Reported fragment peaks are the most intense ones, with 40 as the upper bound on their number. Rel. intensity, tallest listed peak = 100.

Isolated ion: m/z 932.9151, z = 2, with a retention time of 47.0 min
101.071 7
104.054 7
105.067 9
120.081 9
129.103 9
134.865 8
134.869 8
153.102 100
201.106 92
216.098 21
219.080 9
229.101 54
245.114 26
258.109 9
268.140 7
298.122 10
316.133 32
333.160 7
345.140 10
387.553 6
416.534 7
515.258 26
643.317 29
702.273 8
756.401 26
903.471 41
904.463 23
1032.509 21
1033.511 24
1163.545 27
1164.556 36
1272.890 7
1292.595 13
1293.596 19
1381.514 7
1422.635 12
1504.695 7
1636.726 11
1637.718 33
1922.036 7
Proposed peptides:
  PMSQEEMEFIQRGGPE: very high
PTMs: none
Monoisotopic mass: 1863.8131 Da
Error: +1.3 ppm
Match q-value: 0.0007
Precursor neutral mass: 1863.816 Da
Peak identities: 101.07 = immonium Q, 104.05 = immonium M, 120.08 = immonium F, 201.11 = a2, 216.10 = internal-SQ, 219.08 = internal-MS, 229.10 = b2, 245.11 = y2, 258.11 = internal-QE, 298.12 = b3-H2O, 316.13 = b3, 345.14 = internal-SQE, 515.26 = y5, 643.32 = y6, 702.27 = b6, 756.40 = y7, 903.47 = y8, 1032.51 = y9, 1033.51 = y9+i, 1163.55 = y10, 1164.56 = y10+i, 1292.60 = y11, 1293.60 = y11+i, 1636.73 = y14

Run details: Organism of origin: Mus musculus. Sample details: treatment: germ-free. The sample was digested using trypsin. Fragmentation | HCD.